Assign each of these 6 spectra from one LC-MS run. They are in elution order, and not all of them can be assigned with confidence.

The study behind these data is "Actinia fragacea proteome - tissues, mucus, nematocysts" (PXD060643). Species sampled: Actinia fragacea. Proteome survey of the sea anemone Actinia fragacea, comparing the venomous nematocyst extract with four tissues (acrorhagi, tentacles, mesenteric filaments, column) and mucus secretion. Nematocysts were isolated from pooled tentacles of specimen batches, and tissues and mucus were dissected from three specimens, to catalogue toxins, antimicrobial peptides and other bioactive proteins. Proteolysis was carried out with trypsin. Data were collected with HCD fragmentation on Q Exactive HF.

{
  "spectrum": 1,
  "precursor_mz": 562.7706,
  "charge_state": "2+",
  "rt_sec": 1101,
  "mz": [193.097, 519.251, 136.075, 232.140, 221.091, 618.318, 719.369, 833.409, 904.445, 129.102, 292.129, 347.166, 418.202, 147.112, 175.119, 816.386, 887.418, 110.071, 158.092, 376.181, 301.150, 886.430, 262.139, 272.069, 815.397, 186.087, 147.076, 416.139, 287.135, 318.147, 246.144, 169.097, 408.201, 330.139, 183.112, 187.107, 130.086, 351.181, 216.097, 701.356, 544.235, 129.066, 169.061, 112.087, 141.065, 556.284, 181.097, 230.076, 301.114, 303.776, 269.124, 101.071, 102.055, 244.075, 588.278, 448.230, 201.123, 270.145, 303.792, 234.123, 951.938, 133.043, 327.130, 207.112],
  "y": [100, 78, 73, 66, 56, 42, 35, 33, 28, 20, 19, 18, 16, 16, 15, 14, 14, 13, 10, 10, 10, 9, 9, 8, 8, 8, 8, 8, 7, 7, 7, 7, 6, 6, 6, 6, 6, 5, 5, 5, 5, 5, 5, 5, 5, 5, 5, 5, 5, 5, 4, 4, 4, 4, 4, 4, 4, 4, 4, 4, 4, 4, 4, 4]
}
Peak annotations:
y1 +R	175.119
y2 +G	232.140
y3 +N(+0.98)	347.166
y4 +A	418.202
y5 +T	519.251
y6 +V	618.318
y7 +T	719.369
y8 +N	833.409
y9 +A	904.445
b2 +GY	221.091
b3 +A	292.129
y1-NH3	158.092
y3-NH3	330.139
y6-NH3++	301.150
y7-H2O	701.356
y7-H2O++	351.181
y8-H2O	815.397
y8-NH3	816.386
y8-H2O++	408.201
y9-H2O	886.430
y9-NH3	887.418
b6-H2O	588.278
a2	193.097
int(TV-H2O)	183.112
int(AN)	186.087
int(TV)	201.123
int(NT)	216.097
int(ANT-H2O)	269.124
int(ANT)	287.135
R-NH3 immonium	112.087
Y immonium	136.075
What it could be: {"GYANTVTAN(+0.98)GR": "high, 99%"}

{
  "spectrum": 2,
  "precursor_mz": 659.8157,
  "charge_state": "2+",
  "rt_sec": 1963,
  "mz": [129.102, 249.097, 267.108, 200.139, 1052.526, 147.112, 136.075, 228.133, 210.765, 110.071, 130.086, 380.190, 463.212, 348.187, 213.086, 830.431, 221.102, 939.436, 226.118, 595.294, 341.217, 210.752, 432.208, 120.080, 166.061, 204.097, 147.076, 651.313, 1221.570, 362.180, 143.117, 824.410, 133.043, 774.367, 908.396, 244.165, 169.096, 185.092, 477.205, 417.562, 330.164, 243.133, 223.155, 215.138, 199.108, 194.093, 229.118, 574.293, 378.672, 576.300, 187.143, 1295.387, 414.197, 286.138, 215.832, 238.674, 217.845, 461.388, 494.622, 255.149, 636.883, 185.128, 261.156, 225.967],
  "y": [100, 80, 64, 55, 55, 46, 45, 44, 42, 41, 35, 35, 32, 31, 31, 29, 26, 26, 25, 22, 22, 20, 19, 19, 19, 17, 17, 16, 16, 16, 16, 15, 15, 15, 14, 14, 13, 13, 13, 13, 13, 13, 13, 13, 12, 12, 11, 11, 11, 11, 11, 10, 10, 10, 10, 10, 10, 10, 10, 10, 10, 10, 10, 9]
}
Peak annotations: no ion series assigned
What it could be: no peptide assigned

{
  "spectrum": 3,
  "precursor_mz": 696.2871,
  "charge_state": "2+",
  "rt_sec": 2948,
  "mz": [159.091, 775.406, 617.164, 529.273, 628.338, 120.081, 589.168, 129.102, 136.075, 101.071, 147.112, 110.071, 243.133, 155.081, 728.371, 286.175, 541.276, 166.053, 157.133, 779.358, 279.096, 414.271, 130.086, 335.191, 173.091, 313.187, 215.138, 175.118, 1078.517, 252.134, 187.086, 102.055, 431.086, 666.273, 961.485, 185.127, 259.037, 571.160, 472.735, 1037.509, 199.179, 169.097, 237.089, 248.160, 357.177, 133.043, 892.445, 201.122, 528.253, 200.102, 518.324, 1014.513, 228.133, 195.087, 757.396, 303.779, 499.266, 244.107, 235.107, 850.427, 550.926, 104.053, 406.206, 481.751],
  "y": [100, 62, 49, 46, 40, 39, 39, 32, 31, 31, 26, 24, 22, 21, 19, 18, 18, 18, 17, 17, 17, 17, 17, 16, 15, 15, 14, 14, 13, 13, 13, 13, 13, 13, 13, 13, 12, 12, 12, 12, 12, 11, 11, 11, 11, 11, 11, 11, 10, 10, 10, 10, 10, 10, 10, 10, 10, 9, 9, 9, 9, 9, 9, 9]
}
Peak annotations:
y1 +K	147.112
y2 +T	248.160
y3 +S	335.191
y5 +GH	529.273
y6 +V	628.338
y7 +F	775.406
y8 +W	961.485
b2 +C(+39.99)D	259.037
b4 +DG	431.086
b5 +W	617.164
y1-H2O	129.102
y1-NH3	130.086
y7-H2O	757.396
y8-NH3++	472.735
a5	589.168
int(GH)	195.087
int(GW)	244.107
H immonium	110.071
F immonium	120.081
W immonium	159.091
What it could be: {"C(+39.99)DDGWFVGHSTK": "medium, 75%"}

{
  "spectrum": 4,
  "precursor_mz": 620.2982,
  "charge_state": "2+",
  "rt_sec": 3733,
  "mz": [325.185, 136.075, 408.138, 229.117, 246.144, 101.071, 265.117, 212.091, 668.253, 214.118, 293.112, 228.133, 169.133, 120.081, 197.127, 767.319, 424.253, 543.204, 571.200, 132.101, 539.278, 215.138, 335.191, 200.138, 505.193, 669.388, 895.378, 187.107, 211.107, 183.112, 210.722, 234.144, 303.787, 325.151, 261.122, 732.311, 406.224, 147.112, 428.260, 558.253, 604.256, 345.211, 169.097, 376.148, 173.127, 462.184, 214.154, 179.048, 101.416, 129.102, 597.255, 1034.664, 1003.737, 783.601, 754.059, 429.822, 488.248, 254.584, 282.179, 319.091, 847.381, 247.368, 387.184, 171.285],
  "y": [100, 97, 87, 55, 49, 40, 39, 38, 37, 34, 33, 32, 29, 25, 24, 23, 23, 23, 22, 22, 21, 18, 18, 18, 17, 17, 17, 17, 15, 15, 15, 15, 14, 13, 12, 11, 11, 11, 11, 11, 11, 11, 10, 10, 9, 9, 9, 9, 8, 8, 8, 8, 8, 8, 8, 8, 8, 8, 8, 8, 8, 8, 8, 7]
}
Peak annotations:
y1 +L	132.101
y2 +N	246.144
y3 +V	345.211
y6 +PVQ	669.388
b2 +YE	293.112
b3 +D	408.138
b4 +Y	571.200
b5 +P	668.253
b6 +V	767.319
b7 +Q	895.378
y2-H2O	228.133
y2-NH3	229.117
a2	265.117
a4	543.204
int(PVQ)	325.185
int(DYP)	376.148
int(PVQV)	424.253
int(YPVQ)	488.248
int(EDYP)	505.193
Q immonium	101.071
Y immonium	136.075
What it could be: {"YEDYPVQVNL": "high, 99%"}
Protein match: ZP domain-containing protein-like (LOC116286477, A0A6P8H8V9)

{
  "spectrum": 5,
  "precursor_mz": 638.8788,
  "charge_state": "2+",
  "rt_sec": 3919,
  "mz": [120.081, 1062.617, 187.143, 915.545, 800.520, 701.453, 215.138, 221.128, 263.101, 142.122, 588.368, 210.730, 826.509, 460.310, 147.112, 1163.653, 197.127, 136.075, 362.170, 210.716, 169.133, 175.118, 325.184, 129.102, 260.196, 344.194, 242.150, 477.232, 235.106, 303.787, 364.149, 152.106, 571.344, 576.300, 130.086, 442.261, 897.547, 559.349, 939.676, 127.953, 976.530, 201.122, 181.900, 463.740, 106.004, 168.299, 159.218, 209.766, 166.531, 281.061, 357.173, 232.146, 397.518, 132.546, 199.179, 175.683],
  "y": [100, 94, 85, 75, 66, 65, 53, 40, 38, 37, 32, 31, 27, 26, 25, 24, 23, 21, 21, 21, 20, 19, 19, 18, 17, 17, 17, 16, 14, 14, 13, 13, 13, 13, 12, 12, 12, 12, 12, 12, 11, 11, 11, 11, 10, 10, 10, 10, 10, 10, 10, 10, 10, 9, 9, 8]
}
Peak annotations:
y1 +K	147.112
y2 +L	260.196
y4 +TV	460.310
y5 +Q	588.368
y6 +L	701.453
y7 +V	800.520
y8 +D	915.545
y9 +F	1062.617
y10 +T	1163.653
b2 +LT	215.138
b4 +FD	477.232
b5 +V	576.300
y1-H2O	129.102
y1-NH3	130.086
y5-NH3	571.344
b2-H2O	197.127
b3-H2O	344.194
a2	187.143
int(TV)	201.122
int(FD-CO)	235.106
int(LQ)	242.150
int(FD)	263.101
int(FDV)	362.170
int(TFD)	364.149
int(VLQT)	442.261
F immonium	120.081
What it could be: {"LTFDVLQTVLK": "high, 99%"}
Protein match: DELTA-actitoxin-Afr1c (A0A515MEN7)

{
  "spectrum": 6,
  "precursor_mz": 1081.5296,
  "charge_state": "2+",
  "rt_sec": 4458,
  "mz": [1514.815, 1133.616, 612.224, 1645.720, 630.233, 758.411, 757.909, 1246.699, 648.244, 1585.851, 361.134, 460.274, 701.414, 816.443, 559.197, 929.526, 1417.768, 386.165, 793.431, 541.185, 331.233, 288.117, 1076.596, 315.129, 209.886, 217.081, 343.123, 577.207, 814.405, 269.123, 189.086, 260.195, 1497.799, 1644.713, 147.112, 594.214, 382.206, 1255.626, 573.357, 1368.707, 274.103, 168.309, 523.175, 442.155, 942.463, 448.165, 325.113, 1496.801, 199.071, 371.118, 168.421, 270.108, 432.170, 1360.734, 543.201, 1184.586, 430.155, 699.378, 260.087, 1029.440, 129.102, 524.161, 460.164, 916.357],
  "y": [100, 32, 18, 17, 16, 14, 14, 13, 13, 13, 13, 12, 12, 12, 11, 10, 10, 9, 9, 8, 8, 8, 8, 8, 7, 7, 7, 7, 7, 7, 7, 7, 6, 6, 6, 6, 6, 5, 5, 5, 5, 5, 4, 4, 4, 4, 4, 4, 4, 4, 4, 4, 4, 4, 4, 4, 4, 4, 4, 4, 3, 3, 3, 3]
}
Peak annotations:
y1 +K	147.112
y2 +L	260.195
y3 +A	331.233
y4 +E	460.274
y5 +I	573.357
y6 +Q	701.414
y7 +D	816.443
y8 +L	929.526
y9 +F	1076.596
y10 +G	1133.616
y11 +L	1246.699
y12 +N	1360.734
y13 +G	1417.768
y14 +P	1514.815
y14++	757.909
y15 +A	1585.851
y15++	793.431
b2 +ST	189.086
b4 +GD	361.134
b5 +S	448.165
b6 +E	577.207
b7 +A	648.244
b10 +PGN	916.357
b11 +L	1029.440
y1-H2O	129.102
y14-H2O	1496.801
y14-NH3	1497.799
b4-H2O	343.123
b5-H2O	430.155
b6-H2O	559.197
b7-H2O	630.233
int(SE-H2O)	199.071
int(SE)	217.081
int(GDS)	260.087
int(PGN)	269.123
int(SEA-H2O)	270.108
int(TGD)	274.103
int(SEA)	288.117
int(PGNL)	382.206
y14++ 13C	758.411
What it could be: {"STGDSEAPGNLGFLDQIEALK": "high, 99%"}